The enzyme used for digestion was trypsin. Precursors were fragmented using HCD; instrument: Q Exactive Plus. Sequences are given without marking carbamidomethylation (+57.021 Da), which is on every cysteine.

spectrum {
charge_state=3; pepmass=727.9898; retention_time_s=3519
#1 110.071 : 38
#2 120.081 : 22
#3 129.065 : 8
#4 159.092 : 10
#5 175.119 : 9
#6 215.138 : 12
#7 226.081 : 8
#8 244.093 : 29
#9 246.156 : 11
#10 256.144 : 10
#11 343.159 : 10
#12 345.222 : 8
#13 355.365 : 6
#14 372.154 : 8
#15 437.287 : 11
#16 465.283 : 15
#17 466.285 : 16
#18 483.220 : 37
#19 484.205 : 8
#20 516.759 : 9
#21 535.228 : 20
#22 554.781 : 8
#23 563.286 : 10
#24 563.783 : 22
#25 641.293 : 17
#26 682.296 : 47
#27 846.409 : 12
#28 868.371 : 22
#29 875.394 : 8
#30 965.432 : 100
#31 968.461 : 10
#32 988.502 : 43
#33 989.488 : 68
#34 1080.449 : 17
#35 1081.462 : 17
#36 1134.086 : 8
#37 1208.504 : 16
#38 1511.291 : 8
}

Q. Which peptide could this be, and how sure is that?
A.
- GAQDPTAFSVQDPWFCEAR (confidence 90%)

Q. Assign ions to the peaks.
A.
- 175.119: y_1
- 246.156: y_2
- 535.228: y_4
- 682.296: y_5
- 868.371: y_6
- 965.432: y_7
- 483.220: y_7²⁺
- 1080.449: y_8
- 1208.504: y_9
- 129.065: b_2
- 372.154: b_4
- 641.293: b_7
- 875.394: b_9
- 244.093: int QD
- 343.159: int VQD
- 120.081: immonium F
- 159.092: immonium W
- 1081.462: y_8+i